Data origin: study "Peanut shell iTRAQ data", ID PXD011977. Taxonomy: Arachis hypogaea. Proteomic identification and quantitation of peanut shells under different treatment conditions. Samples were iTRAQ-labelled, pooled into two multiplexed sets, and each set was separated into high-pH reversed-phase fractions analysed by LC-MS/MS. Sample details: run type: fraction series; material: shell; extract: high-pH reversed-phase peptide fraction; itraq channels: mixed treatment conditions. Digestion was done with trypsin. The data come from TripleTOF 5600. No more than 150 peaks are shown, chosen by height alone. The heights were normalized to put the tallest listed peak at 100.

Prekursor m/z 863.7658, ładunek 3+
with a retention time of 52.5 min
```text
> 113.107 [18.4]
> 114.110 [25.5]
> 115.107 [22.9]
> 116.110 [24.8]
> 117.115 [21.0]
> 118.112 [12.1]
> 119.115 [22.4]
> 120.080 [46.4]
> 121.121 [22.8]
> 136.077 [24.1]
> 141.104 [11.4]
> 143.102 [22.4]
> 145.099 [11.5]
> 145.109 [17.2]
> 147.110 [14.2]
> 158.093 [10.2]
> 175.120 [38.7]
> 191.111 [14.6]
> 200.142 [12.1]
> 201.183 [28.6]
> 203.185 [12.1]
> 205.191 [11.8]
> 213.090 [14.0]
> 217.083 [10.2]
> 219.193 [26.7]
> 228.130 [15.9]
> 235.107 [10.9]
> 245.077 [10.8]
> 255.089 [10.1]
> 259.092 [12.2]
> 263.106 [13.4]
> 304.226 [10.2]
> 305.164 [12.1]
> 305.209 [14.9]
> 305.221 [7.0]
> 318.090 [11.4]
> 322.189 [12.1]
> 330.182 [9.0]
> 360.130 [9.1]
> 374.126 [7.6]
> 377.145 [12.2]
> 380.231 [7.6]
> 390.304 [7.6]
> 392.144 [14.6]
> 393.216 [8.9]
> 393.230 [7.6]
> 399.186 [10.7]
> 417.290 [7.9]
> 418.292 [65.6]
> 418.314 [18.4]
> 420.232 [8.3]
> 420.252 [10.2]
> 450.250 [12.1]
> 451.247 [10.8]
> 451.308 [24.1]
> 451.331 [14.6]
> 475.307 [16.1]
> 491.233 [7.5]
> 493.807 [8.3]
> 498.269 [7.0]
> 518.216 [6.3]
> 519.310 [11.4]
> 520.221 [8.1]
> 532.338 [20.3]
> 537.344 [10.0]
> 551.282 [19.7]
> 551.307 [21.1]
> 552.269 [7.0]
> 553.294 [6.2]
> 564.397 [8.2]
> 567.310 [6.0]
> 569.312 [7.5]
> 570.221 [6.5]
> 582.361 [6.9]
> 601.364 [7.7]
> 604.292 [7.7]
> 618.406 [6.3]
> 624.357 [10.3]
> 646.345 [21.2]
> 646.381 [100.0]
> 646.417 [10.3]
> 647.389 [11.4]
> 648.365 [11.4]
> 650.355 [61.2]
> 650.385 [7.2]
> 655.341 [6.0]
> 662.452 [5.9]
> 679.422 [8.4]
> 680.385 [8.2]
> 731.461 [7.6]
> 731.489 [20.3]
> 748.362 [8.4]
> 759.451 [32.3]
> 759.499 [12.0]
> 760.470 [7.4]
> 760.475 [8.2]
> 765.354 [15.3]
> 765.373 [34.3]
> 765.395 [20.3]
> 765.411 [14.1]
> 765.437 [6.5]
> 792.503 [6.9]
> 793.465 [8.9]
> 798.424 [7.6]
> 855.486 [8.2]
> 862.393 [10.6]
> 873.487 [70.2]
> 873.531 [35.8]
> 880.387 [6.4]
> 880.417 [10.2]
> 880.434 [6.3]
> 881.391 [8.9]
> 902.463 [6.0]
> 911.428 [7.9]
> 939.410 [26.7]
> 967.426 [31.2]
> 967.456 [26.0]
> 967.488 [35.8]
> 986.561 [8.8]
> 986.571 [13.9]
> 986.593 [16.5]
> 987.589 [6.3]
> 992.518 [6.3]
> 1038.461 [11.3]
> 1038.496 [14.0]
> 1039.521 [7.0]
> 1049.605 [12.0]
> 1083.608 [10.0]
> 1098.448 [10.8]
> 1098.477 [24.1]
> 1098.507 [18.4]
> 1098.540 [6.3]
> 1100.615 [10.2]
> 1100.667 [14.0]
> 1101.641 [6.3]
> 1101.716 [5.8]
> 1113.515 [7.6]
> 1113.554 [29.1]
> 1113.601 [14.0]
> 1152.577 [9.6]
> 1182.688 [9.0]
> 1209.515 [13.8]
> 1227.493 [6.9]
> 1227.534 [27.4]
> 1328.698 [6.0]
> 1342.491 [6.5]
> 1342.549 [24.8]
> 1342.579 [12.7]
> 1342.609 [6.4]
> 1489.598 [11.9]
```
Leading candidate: [iTRAQ8plex]-IGGNINLNFDEMSDDVTGAFR (99%)
Chemical formula: C104[13C]7H173N30[15N]O38S; Matched intensity: 37%
What each peak is: 175.120 (y1 +R), 322.189 (y2 +F), 393.230 (y3 +A), 450.250 (y4 +G), 551.282 (y5 +T), 650.355 (y6 +V), 765.395 (y7 +D), 880.417 (y8 +D), 967.456 (y9 +S), 1098.477 (y10 +M), 1227.534 (y11 +E), 1342.549 (y12 +D), 1489.598 (y13 +F), 418.292 (b1 +[iTRAQ8plex]-I), 532.338 (b3 +GG), 646.381 (b4 +N), 759.451 (b5 +I), 986.593 (b7 +NL), 1100.615 (b8 +N), 158.093 (y1-NH3), 305.164 (y2-NH3), 748.362 (y7-NH3), 1209.515 (y11-H2O), 855.486 (b6-H2O), 1083.608 (b8-NH3), 390.304 (a1), 377.145 (int. NFD), 392.144 (int. FDE), 113.107 (reporter), 114.110 (reporter), 115.107 (reporter), 116.110 (reporter), 117.115 (reporter), 118.112 (reporter), 119.115 (reporter), 121.121 (reporter), 647.389 (b4 iso1), 987.589 (b7 iso1)